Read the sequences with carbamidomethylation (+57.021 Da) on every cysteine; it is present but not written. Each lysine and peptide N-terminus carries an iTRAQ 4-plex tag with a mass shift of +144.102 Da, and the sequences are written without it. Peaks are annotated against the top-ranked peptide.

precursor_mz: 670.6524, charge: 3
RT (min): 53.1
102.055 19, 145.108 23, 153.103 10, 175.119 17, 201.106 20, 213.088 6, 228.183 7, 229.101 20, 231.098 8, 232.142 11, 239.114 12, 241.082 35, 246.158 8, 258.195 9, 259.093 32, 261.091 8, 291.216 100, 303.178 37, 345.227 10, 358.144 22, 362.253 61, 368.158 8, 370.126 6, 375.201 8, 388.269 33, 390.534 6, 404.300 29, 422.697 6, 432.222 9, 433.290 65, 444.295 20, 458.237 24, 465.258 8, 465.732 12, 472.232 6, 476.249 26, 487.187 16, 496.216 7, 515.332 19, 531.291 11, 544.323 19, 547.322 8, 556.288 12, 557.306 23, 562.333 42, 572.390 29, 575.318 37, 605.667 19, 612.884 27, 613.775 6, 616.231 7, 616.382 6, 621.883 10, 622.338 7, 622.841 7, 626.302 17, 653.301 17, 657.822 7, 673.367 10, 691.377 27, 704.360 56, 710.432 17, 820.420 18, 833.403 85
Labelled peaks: 291.216 [y1] | 362.253 [y2] | 433.290 [y3] | 562.333 [y4] | 691.377 [y5] | 820.420 [y6] | 246.158 [b1] | 375.201 [b2] | 476.249 [b3] | 575.318 [b4] | 704.360 [b5] | 833.403 [b6] | 345.227 [y2-NH3] | 544.323 [y4-H2O] | 673.367 [y5-H2O] | 458.237 [b3-H2O] | 557.306 [b4-H2O] | 547.322 [a4] | 201.106 [int PM-CO] | 213.088 [int ET-H2O] | 229.101 [int PM] | 231.098 [int ET] | 241.082 [int EE-H2O] | 259.093 [int EE] | 261.091 [int ME] | 358.144 [int EPM] | 487.187 [int EEPM] | 616.231 [int PMEEE] | 102.055 [immonium E]
Leading candidate: TETVEEPMEEEEAAK
Confidence: very strong
Modifications: only the fixed ones
Precursor mass error: -1.8 ppm
Explained intensity: 63%
Bonds covered: 12 of 14
Protein match: Endoplasmin (HSP90B1, P14625)
Taxon: Homo sapiens
Measured neutral mass: 2008.935 Da

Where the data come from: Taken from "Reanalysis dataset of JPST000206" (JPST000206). The biological source of the sample is Homo sapiens. Quantitative phosphoproteomics comparing a metastatic clone of the colorectal cancer cell line HCT116 with its non-metastatic parent clone. Conditions of this sample: strain: HCT116; material: cells; extract: IMAC phosphopeptide enrichment; itraq mix: metastatic clone (116, 117) and non-metastatic parent clone (114, 115). Cleavage enzyme: trypsin. Acquired on LTQ Orbitrap Velos.